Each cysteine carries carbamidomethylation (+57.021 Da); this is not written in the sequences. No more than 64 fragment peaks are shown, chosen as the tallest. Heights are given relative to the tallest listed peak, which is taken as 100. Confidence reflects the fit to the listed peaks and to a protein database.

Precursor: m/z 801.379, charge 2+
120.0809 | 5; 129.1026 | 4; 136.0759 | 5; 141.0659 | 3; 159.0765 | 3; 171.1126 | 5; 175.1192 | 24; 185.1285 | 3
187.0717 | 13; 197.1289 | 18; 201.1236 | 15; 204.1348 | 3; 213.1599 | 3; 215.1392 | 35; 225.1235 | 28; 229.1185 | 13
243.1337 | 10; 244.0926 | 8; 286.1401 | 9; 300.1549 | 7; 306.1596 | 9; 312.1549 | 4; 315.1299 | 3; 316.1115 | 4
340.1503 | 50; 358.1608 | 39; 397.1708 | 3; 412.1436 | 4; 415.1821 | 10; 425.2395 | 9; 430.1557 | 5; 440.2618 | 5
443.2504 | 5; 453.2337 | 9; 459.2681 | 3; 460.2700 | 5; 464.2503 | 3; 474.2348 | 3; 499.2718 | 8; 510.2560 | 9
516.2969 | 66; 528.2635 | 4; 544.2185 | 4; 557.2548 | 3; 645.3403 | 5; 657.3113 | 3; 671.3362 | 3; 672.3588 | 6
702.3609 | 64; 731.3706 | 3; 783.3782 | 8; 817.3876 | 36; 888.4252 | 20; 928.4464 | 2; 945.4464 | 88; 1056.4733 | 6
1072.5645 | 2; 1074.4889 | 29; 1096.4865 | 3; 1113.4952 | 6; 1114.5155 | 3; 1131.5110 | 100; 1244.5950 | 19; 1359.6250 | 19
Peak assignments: y(1)+ +R 175.1192, y(2)+ +M 306.1596, y(4)+ +PI 516.2969, y(5)+ +E 645.3403, y(6)+ +G 702.3609, y(7)+ +D 817.3876, y(8)+ +A 888.4252, y(9)+ +G 945.4464, y(10)+ +E 1074.4889, y(11)+ +G 1131.5110, y(12)+ +L 1244.5950, y(13)+ +D 1359.6250, b(2)+ +EL 243.1337, b(3)+ +D 358.1608, b(5)+ +LG 528.2635, b(6)+ +E 657.3113, y(4)-NH3+ 499.2718, y(10)-H2O+ 1056.4733, y(11)-H2O+ 1113.4952, y(11)-H2O++ 557.2548, b(2)-H2O+ 225.1235, b(3)-H2O+ 340.1503, b(4)-H2O+ 453.2337, b(5)-H2O+ 510.2560, a(2)+ 215.1392, internal GE-CO 159.0765, internal LG 171.1126, internal GE 187.0717, internal LD-CO 201.1236, internal LD 229.1185, internal GEG 244.0926, internal DLG 286.1401, internal LGE 300.1549, internal GEGA 315.1299, internal DLGE 415.1821
Likeliest peptide: ELDLGEGADGEPIMR
Est. probability: 0.99
Other candidates: none
PTMs: none | Calculated mass: 1600.7403 Da | Share of listed intensity explained: 86% | Bonds covered: 12 of 14 | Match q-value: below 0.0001 | Protein match: Protein translocase subunit SecA (secA, Q0RR55) | Position in protein: 744-758 | Taxon: Frankia alni | Residues whose order the peaks leave open: E1-L2, P12-I13

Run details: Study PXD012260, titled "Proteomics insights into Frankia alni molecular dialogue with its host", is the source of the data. Sample organism: Frankia alni ACN14a. Sample conditions: strain: ACN14a. Protease for the digest: trypsin. Spectra were acquired on Q Exactive.